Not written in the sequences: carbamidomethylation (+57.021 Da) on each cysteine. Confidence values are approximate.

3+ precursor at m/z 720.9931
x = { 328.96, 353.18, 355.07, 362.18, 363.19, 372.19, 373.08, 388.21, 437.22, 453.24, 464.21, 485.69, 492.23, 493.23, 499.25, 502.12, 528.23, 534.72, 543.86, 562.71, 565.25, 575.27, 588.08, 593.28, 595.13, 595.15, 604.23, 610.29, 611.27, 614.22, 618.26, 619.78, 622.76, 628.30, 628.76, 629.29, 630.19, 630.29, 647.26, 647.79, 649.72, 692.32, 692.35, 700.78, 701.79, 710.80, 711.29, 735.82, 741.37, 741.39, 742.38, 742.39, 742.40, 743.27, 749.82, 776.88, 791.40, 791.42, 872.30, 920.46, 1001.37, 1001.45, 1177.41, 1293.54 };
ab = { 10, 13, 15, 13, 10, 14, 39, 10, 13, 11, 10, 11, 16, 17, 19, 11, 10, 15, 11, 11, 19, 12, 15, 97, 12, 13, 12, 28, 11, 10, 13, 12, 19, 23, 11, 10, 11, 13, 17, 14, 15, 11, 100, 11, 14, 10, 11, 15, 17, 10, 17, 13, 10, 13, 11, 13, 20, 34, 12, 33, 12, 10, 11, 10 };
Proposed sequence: ELQQELQEY(+79.97)EVVTESEK
Confidence in the match: 0.99
Chemical formula: C89H142N21O39P
Matched intensity: 47%
Bonds covered: 9 of 16
Taxon: Homo sapiens
Residues whose order the peaks leave open: E1-Q4, Q7-Y9, S15-K17
Annotation: y6 692.35, y5 593.28, internal EY(+79.97) 373.08, y7 791.42, y8 920.46, b5-H2O 610.29, b5 628.30, b4 499.25, b6 741.37, y4 492.23, y11-H2O^2 701.79, b3-H2O 353.18, y5-H2O 575.27, b5-NH3 611.27, y11^2 M+1 711.29, internal EY(+79.97)E 502.12, internal LQEY(+79.97) 614.22, y3 363.19, y11^2 710.80

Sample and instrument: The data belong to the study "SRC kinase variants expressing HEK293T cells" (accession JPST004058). Species sampled: Homo sapiens. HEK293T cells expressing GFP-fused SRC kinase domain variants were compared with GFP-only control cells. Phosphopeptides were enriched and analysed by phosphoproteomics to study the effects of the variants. Sample details: strain: HEK293T; material: cell lysate; extract: TiO2 phosphopeptide enrichment. Digest: trypsin.